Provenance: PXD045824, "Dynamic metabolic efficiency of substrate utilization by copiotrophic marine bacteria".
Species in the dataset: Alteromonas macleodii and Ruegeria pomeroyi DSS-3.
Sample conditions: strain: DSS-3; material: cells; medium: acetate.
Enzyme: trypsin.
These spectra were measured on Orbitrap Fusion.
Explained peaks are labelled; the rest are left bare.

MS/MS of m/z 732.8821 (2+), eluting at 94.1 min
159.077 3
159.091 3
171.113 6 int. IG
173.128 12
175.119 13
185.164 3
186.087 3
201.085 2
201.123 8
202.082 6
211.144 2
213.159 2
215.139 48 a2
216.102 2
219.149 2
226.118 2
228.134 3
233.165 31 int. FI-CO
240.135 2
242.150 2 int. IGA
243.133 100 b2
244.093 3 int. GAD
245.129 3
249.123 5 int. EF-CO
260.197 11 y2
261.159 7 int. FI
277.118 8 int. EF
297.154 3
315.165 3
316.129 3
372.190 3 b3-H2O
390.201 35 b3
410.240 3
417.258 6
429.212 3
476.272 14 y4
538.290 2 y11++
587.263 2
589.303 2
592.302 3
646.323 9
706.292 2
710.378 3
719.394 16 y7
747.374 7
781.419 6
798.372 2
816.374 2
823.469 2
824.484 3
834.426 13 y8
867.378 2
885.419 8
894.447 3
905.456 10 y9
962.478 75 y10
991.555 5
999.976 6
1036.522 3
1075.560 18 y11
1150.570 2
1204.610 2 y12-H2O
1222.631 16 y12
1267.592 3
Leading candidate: IEFIGADGSVSELK
Conf.: 0.99
Modified residues: none; Chemical formula: C65H105N15O23; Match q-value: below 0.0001; Species: Ruegeria pomeroyi; Stretches of unproven order: I1-E2, G8-V10, S11-E12, L13-K14